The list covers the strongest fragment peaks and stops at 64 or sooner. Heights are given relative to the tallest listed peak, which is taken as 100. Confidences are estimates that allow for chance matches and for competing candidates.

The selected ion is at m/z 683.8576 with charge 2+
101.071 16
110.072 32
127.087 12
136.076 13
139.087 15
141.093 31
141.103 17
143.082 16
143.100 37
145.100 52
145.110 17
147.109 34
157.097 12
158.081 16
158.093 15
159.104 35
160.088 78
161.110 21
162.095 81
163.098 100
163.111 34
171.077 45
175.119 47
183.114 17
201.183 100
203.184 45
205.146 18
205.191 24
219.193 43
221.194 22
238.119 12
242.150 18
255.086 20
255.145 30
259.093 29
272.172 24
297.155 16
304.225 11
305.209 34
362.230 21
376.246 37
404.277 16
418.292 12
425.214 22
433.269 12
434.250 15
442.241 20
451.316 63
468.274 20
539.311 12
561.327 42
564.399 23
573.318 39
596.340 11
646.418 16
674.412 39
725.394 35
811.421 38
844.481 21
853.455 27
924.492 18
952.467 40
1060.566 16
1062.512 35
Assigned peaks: y1-17 = 158.093 | y1 = 175.119 | y2-17 = 255.145 | y2 = 272.172 | b1 = 376.246 | y5 = 573.318
Sequence: (+304.21)-AAMTDAMVPR
Match probability: 90%
Modified residues: an iTRAQ 8-plex tag on the N-terminus
Molecular formula: C50[13C]7H99N16[15N]O17S2
Theoretical neutral mass: 1365.7051 Da
Bond coverage: 4 of 9
Source protein: Ankycorbin (RAI14, Q9P0K7)
Organism: Homo sapiens
Order not fixed by the main ion series: A2-D5, A6-V8

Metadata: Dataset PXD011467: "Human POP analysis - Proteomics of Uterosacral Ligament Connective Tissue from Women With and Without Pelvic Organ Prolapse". Sample species: Homo sapiens. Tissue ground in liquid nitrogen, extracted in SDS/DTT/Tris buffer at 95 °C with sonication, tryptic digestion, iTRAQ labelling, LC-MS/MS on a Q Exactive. Experimental condition: material: uterosacral ligament connective tissue. For digestion, trypsin was used. Tandem mass spectra were obtained on Q Exactive.